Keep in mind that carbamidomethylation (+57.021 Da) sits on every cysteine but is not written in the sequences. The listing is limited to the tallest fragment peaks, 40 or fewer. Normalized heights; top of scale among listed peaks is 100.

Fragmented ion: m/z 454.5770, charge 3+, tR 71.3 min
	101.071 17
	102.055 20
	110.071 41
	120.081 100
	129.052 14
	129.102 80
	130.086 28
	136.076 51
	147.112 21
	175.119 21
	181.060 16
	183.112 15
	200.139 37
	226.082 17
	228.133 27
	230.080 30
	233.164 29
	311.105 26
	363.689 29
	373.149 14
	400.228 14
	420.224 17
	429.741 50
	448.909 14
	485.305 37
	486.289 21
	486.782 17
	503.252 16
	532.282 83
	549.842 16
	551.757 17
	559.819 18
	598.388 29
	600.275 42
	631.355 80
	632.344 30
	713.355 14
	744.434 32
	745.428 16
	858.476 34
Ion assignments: 147.112 y1, 532.282 y4, 631.355 y5, 744.434 y6, 858.476 y7, 429.741 y7++, 486.289 y8++, 559.819 y9++, 129.102 y1-H2O, 130.086 y1-NH3, 400.228 y3-H2O, 226.082 b2-H2O, 373.149 b3-H2O, 600.275 b5-H2O, 713.355 b6-H2O, 101.071 a1, 200.139 internal IN-CO, 228.133 internal IN, 120.081 imm F
Call: QDFINLVNRDK [99%]
Modifications: none | Intensity explained: 59% | Cleavages seen: 7 of 10 | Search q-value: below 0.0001 | Source protein: Pyrimidine-nucleoside phosphorylase (BATR1942_17740, A0ABM5M2R0) | Taxon: Bacillus atrophaeus | Observed mass: 1360.709 Da | Order not fixed by the main ion series: Q1-D2, N8-D10

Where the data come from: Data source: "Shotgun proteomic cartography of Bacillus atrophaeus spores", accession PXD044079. Source species: Bacillus atrophaeus ATCC 9372. The sample: strain: ATCC 9372; material: spores; extract: SDS-PAGE single band, trypsin digest. Digestion enzyme: trypsin. The mass spectrometer was Q Exactive HF.